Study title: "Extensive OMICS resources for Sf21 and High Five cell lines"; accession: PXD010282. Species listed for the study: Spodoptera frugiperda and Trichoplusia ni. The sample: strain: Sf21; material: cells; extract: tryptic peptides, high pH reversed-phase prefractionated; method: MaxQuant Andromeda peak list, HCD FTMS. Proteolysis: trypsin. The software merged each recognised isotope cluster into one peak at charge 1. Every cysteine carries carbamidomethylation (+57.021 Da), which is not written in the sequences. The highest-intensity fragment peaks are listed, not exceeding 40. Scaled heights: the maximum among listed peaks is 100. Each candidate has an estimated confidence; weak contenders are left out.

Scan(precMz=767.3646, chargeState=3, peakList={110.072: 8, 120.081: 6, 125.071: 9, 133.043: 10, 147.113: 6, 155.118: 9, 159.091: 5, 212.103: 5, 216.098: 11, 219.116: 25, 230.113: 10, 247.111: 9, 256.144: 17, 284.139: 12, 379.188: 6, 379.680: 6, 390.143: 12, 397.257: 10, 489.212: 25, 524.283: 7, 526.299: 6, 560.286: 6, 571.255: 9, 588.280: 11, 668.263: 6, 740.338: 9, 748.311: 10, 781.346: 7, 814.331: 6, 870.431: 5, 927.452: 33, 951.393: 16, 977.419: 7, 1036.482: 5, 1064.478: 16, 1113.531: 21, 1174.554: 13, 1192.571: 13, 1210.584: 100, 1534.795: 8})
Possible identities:
* M(+15.99)VGNAVCTQIPWGTNEEHLK | 99%
PTMs: oxidation on M1 | Matched intensity: 76% | Neutral mass: 2299.072 Da
Peak annotations: imm(H) 110.072; imm(C(cam)) 133.043; y1 147.113; imm(W) 159.091; internal TQ-H2O 212.103; internal TN 216.098; a2 219.116; internal TQ 230.113; b2 247.111; internal PW-CO 256.144; internal PW 284.139; internal CTQ 390.143; y3 397.257; b5 489.212; b6-CH4SO 524.283; y4 526.299; a6 560.286; b6-NH3 571.255; b6 588.280; b7 748.311; y7 870.431; y8 927.452; b9 977.419; y9 1113.531; y10-H2O 1192.571; y10 1210.584